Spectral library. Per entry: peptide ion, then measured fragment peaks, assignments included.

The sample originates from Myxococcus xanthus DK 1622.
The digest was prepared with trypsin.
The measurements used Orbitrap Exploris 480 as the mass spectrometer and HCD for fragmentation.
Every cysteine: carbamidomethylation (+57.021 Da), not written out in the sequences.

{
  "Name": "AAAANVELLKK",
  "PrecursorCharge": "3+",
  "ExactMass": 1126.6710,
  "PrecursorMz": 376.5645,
  "masses": [257.125, 258.108, 265.119, 275.104, 275.207, 276.170, 277.155, 285.146, 293.113, 294.182, 312.191, 314.209, 317.033, 326.185, 328.201, 329.219, 333.191, 343.163, 347.229, 360.193, 367.202, 368.198, 388.187, 388.295, 398.687, 399.194, 405.217, 406.210, 422.267, 423.225, 449.279, 456.245, 457.790, 460.314, 473.279, 484.799, 493.307, 494.323, 496.259, 497.724, 501.282, 501.373, 506.724, 523.290, 528.824, 536.279, 537.269, 538.267, 551.283, 553.281, 580.308, 581.309, 612.408, 623.374, 630.420, 638.314, 640.379, 654.324, 664.324, 729.491, 826.510, 843.533, 897.540, 914.564],
  "heights": [8, 11, 37, 13, 8, 3, 3, 2, 9, 21, 3, 4, 2, 2, 2, 5, 8, 2, 100, 13, 3, 2, 31, 4, 2, 2, 2, 2, 8, 3, 4, 2, 13, 73, 3, 2, 25, 2, 2, 2, 2, 8, 8, 3, 10, 2, 3, 4, 96, 26, 3, 4, 2, 9, 18, 8, 2, 29, 4, 12, 5, 15, 2, 6],
  "annotation": ["", "", "", "", "y2", "", "", "", "", "", "", "", "", "", "", "", "", "", "", "", "", "", "", "y3", "", "b5", "", "", "y7(2+)", "", "y8-17(2+)", "", "y8(2+)", "", "", "y9-17(2+)", "y9(2+)", "", "", "", "", "y4", "", "", "y10(2+)", "", "", "", "", "", "", "", "y5-18", "", "y5", "", "", "", "", "y6", "y7-17", "y7", "y8-17", "y8"]
}
Confidence in the match: very strong

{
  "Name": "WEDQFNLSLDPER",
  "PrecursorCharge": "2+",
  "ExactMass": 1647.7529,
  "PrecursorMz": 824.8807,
  "masses": [258.109, 271.141, 288.134, 299.103, 316.130, 344.200, 368.159, 369.141, 386.168, 401.215, 414.129, 431.155, 440.178, 448.182, 511.218, 516.242, 542.190, 559.214, 591.309, 629.328, 692.359, 693.360, 706.284, 716.358, 763.393, 764.397, 772.360, 803.307, 806.418, 807.356, 815.420, 816.392, 816.861, 829.444, 873.405, 876.476, 877.477, 933.416, 943.485, 1005.522, 1006.527, 1020.472, 1090.552, 1118.621, 1119.610, 1120.613, 1121.603, 1135.498, 1189.640, 1190.646, 1191.647, 1192.512, 1201.587, 1218.611, 1261.697, 1262.685, 1305.605, 1333.639, 1376.715, 1377.713, 1436.643, 1447.746, 1448.752, 1462.688],
  "heights": [9, 9, 16, 15, 29, 12, 8, 16, 6, 100, 13, 14, 24, 7, 17, 24, 10, 8, 9, 16, 11, 16, 8, 64, 19, 25, 13, 7, 6, 7, 81, 17, 7, 29, 10, 12, 25, 8, 53, 17, 38, 12, 49, 8, 31, 41, 11, 8, 7, 20, 31, 27, 7, 16, 8, 16, 13, 57, 8, 16, 8, 8, 25, 17],
  "annotation": ["", "", "a2", "", "b2", "", "", "", "", "y3", "", "b3", "", "", "", "y4", "b4-17", "b4", "", "y5", "", "", "b5", "y6", "", "", "", "b6-17", "", "", "", "", "", "y7", "", "", "", "b7", "y8", "", "", "", "y9", "", "", "", "", "", "", "", "", "", "y10-17", "y10", "", "", "", "y11", "", "", "", "", "", "y12"]
}
Confidence in the match: very strong

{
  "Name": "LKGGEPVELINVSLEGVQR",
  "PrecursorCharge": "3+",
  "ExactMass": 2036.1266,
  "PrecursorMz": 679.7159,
  "masses": [278.153, 304.129, 322.144, 348.138, 362.177, 366.151, 368.195, 386.212, 390.199, 405.723, 437.210, 444.248, 444.759, 448.262, 453.183, 459.267, 461.236, 462.253, 485.269, 492.750, 493.283, 517.264, 572.304, 574.320, 588.311, 618.317, 635.297, 668.374, 692.389, 693.413, 701.396, 705.361, 788.428, 791.466, 801.439, 801.941, 810.438, 818.447, 873.401, 883.478, 884.495, 887.497, 889.489, 904.473, 905.476, 912.491, 923.524, 969.519, 984.488, 986.519, 992.510, 1001.543, 1036.602, 1037.593, 1054.614, 1082.608, 1109.513, 1114.634, 1139.577, 1141.572, 1150.648, 1213.646, 1226.611, 1228.626],
  "heights": [20, 12, 8, 35, 7, 8, 9, 8, 22, 9, 14, 8, 10, 10, 7, 36, 40, 13, 15, 14, 10, 7, 7, 39, 38, 11, 9, 10, 8, 7, 35, 56, 100, 10, 8, 15, 34, 33, 14, 17, 7, 30, 7, 7, 51, 8, 41, 26, 37, 10, 70, 40, 15, 7, 10, 38, 7, 7, 32, 12, 18, 21, 31, 12],
  "annotation": ["", "", "", "", "", "", "", "", "", "b8(2+)", "", "y8(2+)", "", "", "", "y4", "", "", "b5", "", "", "", "", "", "y5", "", "", "", "", "", "y6", "", "y7", "", "", "", "b8", "b16(2+)", "", "", "", "y8", "y17-18(2+)", "", "", "", "b9", "", "", "", "", "y9", "b10", "", "", "", "", "y10", "", "", "b11", "", "", ""]
}
Confidence in the match: very strong